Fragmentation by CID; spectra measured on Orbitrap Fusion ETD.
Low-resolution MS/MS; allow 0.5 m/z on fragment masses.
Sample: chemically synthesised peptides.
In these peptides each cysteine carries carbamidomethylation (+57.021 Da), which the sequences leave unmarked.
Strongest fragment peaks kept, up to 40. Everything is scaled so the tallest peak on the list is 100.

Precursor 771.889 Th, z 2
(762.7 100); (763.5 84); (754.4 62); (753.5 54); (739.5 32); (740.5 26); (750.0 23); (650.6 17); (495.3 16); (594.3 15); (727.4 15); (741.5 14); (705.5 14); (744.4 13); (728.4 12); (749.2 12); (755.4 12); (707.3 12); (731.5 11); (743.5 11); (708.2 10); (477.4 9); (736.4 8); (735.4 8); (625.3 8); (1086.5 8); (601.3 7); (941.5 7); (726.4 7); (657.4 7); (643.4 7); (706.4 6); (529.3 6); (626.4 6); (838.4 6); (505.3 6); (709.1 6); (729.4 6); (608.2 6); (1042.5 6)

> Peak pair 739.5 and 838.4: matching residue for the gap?
Peak-to-peak difference 98.9; matches valine (V), residue mass 99.1.

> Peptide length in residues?
It contains 13 residues.

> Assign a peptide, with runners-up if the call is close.
  ELEETHVSITQEK, probability 0.99

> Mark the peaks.
505.3 = y4, 601.3 = y5-NH3, 705.5 = y6, 706.4 = y6 isotope, 707.3 = y12^2, 739.5 = b6, 762.7 = precursor-H2O^2, 838.4 = b7, 941.5 = y8, 1042.5 = y9

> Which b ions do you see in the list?
b6 and b7.